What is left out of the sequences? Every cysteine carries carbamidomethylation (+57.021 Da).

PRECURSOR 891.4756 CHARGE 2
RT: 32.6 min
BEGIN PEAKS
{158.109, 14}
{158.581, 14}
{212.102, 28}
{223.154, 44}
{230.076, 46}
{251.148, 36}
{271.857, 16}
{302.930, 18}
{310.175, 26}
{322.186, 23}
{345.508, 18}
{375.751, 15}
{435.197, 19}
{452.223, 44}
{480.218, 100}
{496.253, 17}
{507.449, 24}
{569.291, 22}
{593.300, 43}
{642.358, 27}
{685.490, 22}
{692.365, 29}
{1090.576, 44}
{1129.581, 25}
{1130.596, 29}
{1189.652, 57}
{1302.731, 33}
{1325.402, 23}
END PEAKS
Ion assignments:
b4 480.218
y11 1189.652
b2 230.076
y10 1090.576
a4 452.223
int. LH-28 223.154
b5 593.300
int. LH 251.148
y12 1302.731
b6 692.365
y6 642.358
Peptide candidates:
  DNLHIVFTSLHGTSIK 90%
Mods: none | Calculated mass: 1780.9472 Da | Explained intensity: 59% | Bond coverage: 5 of 15 | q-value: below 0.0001 | Taxon: Flavobacterium johnsoniae | Neutral mass: 1780.937 Da | Residues the ladder does not order: D1-N2, L3-H4, F7-L10, H11-K16

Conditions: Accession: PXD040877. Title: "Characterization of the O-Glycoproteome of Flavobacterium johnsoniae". The origin of the sample is Flavobacterium johnsoniae UW101. The protease here was trypsin. The mass spectrometer used for acquisition was Orbitrap Fusion Lumos.